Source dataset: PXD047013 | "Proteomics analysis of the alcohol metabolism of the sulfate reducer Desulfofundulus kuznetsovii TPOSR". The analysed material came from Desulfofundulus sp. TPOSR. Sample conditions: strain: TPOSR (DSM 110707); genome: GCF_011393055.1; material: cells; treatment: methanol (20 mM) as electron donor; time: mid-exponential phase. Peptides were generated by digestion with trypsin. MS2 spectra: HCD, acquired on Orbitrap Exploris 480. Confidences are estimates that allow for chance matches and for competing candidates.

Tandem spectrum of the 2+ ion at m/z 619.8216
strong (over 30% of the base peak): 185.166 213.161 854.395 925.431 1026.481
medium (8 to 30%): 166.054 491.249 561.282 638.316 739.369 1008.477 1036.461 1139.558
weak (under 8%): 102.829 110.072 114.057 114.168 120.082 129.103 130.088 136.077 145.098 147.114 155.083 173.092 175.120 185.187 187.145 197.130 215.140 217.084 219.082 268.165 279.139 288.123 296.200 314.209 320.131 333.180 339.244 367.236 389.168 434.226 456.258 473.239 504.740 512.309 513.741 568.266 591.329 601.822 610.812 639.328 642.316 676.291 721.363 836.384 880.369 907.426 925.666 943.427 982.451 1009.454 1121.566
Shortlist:
1. VLTADTFGTGEK (99%)
Modified residues: none
Elemental formula: C54H87N13O20
Theoretical neutral mass: 1237.6190 Da
Precursor error: +7.8 ppm
Backbone bonds with an ion: 10 of 11
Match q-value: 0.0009
Protein match: ATPase, P-type (Transporting), HAD superfamily, subfamily IC (SAMN02745219_00893, A0A1M6DFN2)
Location: 50-61
Neutral mass: 1237.629 Da
Peak labels: 120.082 (imm(F)) | 129.103 (y1-H2O) | 130.088 (y1-NH3) | 145.098 (internal TA-CO) | 147.114 (y1) | 155.083 (internal TA-H2O) | 173.092 (internal TA) | 185.166 (a2) | 187.145 (internal LT-CO) | 197.130 (internal LT-H2O) | 213.161 (b2) | 215.140 (internal LT) | 217.084 (internal DT) | 288.123 (internal TAD) | 296.200 (b3-H2O) | 314.209 (b3) | 333.180 (y3) | 367.236 (b4-H2O) | 389.168 (internal TADT) | 434.226 (y4) | 473.239 (y5-H2O) | 491.249 (y5) | 504.740 (y10-H2O 2+) | 513.741 (y10 2+) | 561.282 (y11-H2O 2+) | 610.812 (p-H2O 2+) | 638.316 (y6) | 721.363 (y7-H2O) | 739.369 (y7) | 836.384 (y8-H2O) | 854.395 (y8) | 907.426 (y9-H2O) | 925.431 (y9) | 1008.477 (y10-H2O) | 1009.454 (y10-NH3) | 1026.481 (y10) | 1121.566 (y11-H2O) | 1139.558 (y11)